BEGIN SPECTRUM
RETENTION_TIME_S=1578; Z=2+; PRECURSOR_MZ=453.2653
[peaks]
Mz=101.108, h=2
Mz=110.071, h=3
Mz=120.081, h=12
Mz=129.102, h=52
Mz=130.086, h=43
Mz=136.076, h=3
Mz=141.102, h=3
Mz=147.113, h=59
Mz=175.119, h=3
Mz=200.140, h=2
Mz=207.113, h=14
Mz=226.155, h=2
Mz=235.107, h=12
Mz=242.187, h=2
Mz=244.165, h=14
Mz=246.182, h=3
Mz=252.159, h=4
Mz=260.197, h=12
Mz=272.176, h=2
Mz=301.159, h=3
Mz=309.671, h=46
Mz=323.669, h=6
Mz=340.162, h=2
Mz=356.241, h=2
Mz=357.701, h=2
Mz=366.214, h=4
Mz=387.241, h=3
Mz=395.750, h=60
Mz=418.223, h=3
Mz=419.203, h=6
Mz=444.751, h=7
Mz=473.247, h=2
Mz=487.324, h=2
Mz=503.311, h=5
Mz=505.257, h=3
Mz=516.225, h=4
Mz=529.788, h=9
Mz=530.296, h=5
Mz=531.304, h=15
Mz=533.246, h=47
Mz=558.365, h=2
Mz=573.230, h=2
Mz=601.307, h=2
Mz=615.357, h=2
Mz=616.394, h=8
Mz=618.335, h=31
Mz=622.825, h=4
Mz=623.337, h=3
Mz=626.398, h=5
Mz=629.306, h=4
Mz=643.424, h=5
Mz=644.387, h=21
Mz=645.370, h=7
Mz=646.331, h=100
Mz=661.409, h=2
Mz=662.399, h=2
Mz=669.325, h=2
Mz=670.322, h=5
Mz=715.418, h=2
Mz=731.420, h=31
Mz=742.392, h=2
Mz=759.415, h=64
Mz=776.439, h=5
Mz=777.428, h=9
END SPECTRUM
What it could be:
  DFRNLLK: 99%
Mods: none
Intensity explained: 75%
Bonds covered: 6 of 6
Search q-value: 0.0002
From protein: Peptidase C39-like domain-containing protein (Amuc_0690, B2UPZ2)
Position in protein: 290-296
Species: Akkermansia muciniphila
Measured neutral mass: 904.516 Da
Residues the ladder does not order: none
Ion assignments: 147.113 y1 | 260.197 y2 | 487.324 y4 | 244.165 y4(2+) | 643.424 y5 | 395.750 y6(2+) | 419.203 b3 | 533.246 b4 | 646.331 b5 | 323.669 b5(2+) | 759.415 b6 | 129.102 y1-H2O | 130.086 y1-NH3 | 242.187 y2-H2O | 626.398 y5-NH3 | 387.241 y6-NH3(2+) | 516.225 b4-NH3 | 629.306 b5-NH3 | 742.392 b6-NH3 | 235.107 a2 | 618.335 a5 | 731.420 a6 | 444.751 precursor-NH3(2+) | 418.223 FRN internal | 531.304 FRNL internal | 101.108 immonium K | 120.081 immonium F

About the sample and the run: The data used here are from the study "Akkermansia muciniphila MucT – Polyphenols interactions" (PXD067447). The origin of the sample is Akkermansia muciniphila ATCC BAA-835. Experimental condition: strain: MucT (ATCC BAA-835); material: cells; medium: basal medium; treatment: vehicle control; time: 21 h. The proteins underwent trypsin digestion. Acquisition details: instrument Orbitrap Exploris 480, fragmentation HCD.